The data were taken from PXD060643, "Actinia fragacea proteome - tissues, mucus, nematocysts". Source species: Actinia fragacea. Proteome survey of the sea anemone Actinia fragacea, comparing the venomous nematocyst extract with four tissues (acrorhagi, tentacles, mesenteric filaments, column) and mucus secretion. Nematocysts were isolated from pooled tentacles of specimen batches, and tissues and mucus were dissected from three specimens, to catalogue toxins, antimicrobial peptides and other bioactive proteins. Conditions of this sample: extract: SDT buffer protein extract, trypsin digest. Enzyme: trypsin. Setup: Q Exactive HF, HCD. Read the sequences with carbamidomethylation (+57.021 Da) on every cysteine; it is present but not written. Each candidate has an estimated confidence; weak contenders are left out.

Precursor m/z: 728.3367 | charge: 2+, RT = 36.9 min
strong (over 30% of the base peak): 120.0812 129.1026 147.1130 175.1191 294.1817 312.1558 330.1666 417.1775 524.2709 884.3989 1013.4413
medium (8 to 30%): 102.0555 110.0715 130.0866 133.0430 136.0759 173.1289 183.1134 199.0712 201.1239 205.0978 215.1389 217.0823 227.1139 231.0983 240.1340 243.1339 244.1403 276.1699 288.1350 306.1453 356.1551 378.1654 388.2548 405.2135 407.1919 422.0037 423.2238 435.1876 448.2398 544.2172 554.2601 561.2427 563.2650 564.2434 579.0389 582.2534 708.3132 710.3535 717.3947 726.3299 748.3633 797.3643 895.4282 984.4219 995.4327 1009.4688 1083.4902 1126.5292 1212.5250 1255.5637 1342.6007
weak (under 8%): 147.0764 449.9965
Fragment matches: 120.0812 (imm. F) | 175.1191 (y1) | 748.3633 (b6) | 708.3132 (y5) | 895.4282 (b7) | 102.0555 (imm. E) | 984.4219 (y7) | 356.1551 (b3-NH3) | 1083.4902 (y8) | 227.1139 (b2-NH3) | 544.2172 (y4-NH3) | 1212.5250 (y9) | 133.0430 (imm. C(cam)) | 561.2427 (y4) | 244.1403 (b2)
Potential peptides:
  SREVFEFPCER (confident)
Modified residues: only the fixed ones
Molecular formula: C63H94N18O20S
Calculated monoisotopic mass: 1454.6612 Da
Error: -1.6 ppm
Cleavages seen: 6 of 10
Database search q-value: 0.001
Protein: Uncharacterized protein LOC116306425 isoform X1 (LOC116306425, A0A6P8IYU9)
Protein positions: 113-123